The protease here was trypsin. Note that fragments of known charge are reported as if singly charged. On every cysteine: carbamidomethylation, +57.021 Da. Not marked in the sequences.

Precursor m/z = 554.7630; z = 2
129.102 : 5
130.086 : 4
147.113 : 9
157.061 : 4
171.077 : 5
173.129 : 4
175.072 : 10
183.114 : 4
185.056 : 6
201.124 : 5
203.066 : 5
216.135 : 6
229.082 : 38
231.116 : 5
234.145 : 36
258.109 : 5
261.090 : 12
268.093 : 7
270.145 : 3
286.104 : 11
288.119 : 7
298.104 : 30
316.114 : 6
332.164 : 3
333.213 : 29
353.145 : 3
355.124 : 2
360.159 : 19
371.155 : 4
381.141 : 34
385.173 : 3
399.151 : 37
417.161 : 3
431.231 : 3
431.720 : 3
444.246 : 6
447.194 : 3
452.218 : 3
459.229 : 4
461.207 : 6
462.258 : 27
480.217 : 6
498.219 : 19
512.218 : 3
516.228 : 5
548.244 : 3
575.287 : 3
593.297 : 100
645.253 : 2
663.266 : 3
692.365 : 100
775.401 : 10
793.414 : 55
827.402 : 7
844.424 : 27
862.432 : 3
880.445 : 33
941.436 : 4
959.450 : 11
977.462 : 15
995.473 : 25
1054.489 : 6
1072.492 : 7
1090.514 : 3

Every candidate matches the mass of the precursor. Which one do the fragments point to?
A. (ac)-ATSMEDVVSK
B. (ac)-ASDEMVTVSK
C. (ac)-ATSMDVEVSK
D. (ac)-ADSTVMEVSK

D

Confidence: very strong, 99%
Explained peaks:
- y1-H2O, 129.102
- y1-NH3, 130.086
- y1, 147.113
- TV-CO internal, 173.129
- DS-CO internal, 175.072
- TV-H2O internal, 183.114
- DS-H2O internal, 185.056
- TV internal, 201.124
- DS internal, 203.066
- y2-H2O, 216.135
- b2, 229.082
- VM internal, 231.116
- y2, 234.145
- ME internal, 261.090
- a3, 288.119
- b3-H2O, 298.104
- b3, 316.114
- TVM internal, 332.164
- y3, 333.213
- VME internal, 360.159
- b4-H2O, 399.151
- b4, 417.161
- y8-H2O++, 431.720
- y4-H2O, 444.246
- MEVS internal, 447.194
- VMEV internal, 459.229
- TVME internal, 461.207
- y4, 462.258
- b5-H2O, 498.219
- b5, 516.228
- y5-H2O, 575.287
- y5, 593.297
- y6, 692.365
- y7-H2O, 775.401
- y7, 793.414
- y8-H2O, 862.432
- y8, 880.445
- y9-H2O, 977.462
- y9, 995.473